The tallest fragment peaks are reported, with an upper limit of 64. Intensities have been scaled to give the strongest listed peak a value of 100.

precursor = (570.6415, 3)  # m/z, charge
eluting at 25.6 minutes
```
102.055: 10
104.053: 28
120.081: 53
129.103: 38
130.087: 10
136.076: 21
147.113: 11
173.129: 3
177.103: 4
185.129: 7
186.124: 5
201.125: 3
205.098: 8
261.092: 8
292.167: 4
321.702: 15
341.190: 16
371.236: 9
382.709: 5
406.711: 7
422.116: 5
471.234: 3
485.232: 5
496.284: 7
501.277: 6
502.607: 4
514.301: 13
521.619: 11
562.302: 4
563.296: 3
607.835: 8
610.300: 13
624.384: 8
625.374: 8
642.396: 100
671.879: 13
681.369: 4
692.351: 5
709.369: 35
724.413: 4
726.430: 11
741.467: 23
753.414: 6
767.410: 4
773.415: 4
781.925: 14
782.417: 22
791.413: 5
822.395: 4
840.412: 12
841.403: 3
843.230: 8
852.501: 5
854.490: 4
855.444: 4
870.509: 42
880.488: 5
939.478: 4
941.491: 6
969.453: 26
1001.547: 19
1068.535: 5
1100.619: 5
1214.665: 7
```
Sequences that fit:
1. FGYKNVMEVPRLEK	0.99
Modified residues: none
Monoisotopic mass: 1708.8971 Da
Bond coverage: 10 of 13
From protein: Large ribosomal subunit protein uL5 (rplE, A0A1M6G908)
Neutral mass: 1708.903 Da
Stretches of unproven order: P10-E13
Annotation:
102.055: Imm-E
104.053: Imm-M
120.081: Imm-F
129.103: y1-H2O
130.087: y1-NH3
136.076: Imm-Y
147.113: y1
177.103: a2
205.098: b2
261.092: internal-ME
292.167: internal-YK
321.702: y5²⁺
371.236: y6²⁺
485.232: b8²⁺
501.277: y8²⁺
521.619: y13³⁺
607.835: y10²⁺
610.300: b5
624.384: y5-H2O
625.374: y5-NH3
642.396: y5
671.879: y11²⁺
692.351: b6-NH3
709.369: b6
741.467: y6
753.414: y12²⁺
773.415: y13-NH3²⁺
781.925: y13²⁺
822.395: b7-H2O
840.412: b7
852.501: y7-H2O
870.509: y7
969.453: b8
1001.547: y8
1100.619: y9
1214.665: y10

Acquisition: In terms of species, the sample is from Desulfofundulus sp. TPOSR. The sample: strain: TPOSR (DSM 110707); genome: GCF_011393055.1; material: cells; treatment: lactate (20 mM) as electron donor; time: mid-exponential phase. Protease used: trypsin. These are HCD spectra acquired on Orbitrap Exploris 480.